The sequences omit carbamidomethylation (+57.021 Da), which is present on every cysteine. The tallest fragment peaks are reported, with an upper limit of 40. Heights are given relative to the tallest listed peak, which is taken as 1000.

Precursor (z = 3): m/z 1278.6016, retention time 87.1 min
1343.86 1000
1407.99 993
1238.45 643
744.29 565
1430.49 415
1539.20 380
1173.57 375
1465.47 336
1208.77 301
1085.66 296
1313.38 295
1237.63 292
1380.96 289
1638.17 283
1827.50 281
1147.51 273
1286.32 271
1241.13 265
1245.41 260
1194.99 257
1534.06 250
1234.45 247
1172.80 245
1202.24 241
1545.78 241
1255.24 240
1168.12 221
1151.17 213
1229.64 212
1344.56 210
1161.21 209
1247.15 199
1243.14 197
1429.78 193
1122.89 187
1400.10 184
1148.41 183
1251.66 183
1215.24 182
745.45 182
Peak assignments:
y(6)	744.29
y(6) 13C	745.45
b(11)	1147.51
b(11) 13C	1148.41
y(20)^2	1173.57
y(21)^2	1237.63
b(12)-17	1245.41
y(22)^2	1286.32
y(23)^2	1343.86
y(25)^2	1429.78
y(26)^2	1465.47
y(27)^2	1539.20
y(29)^2	1638.17
Proposed peptides:
- EIEDAAQFATADPEPPLEELGYHIYSSDPPFEVR isolated at M+1 | probable, 90%
PTMs: none; Calculated monoisotopic mass: 3831.7792 Da; Share of listed intensity explained: 37%; Bonds covered: 9 of 33; Observed mass: 3832.783 Da (M+1 peak); Order not fixed by the main ion series: E1-A5, A6-Q7, T10-A11, P15-D28, P29-R34

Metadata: Protease: trypsin. Precursor fragmentation: CID. MS2 resolution: low (0.5 m/z tolerance).